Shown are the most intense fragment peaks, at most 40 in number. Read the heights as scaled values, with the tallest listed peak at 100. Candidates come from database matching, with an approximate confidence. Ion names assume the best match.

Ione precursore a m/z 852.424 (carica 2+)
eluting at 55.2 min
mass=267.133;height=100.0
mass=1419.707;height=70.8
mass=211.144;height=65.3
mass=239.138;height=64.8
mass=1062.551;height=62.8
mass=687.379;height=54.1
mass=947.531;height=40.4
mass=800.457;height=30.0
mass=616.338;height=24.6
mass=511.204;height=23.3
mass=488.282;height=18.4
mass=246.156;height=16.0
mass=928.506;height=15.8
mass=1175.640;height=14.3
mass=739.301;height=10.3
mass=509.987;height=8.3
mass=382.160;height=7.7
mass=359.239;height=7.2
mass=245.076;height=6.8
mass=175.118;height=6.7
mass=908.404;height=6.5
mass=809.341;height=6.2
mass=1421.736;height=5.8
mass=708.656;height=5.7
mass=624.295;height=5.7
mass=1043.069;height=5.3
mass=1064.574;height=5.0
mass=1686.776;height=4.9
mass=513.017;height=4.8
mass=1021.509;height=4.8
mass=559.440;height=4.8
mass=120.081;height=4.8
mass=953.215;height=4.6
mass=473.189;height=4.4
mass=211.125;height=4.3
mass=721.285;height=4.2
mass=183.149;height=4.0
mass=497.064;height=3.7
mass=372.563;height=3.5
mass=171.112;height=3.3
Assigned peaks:
120.081	Imm-F
175.118	y1
245.076	int ED
246.156	y2
267.133	b2-H2O
359.239	y3
382.160	b3-H2O
473.189	int DEID
488.282	y4
511.204	b4-H2O
616.338	y5
687.379	y6
800.457	y7
947.531	y8
1062.551	y9
1175.640	y10
1419.707	y12
Ranking:
#1 (ac)-LEDEIDFLAQELAR [99%]
Modifications: acetylation on the N-terminus
Share of listed intensity explained: 66%
Bond coverage: 11 of 13
From protein: Neural proliferation differentiation and control protein 1 (NPDC1, Q9NQX5)
Location: 95-108
Order not shown by the fragments: L1-E2, D3-E4

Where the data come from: Taxon: Homo sapiens. The protease here was trypsin. The spectra were recorded with HCD fragmentation.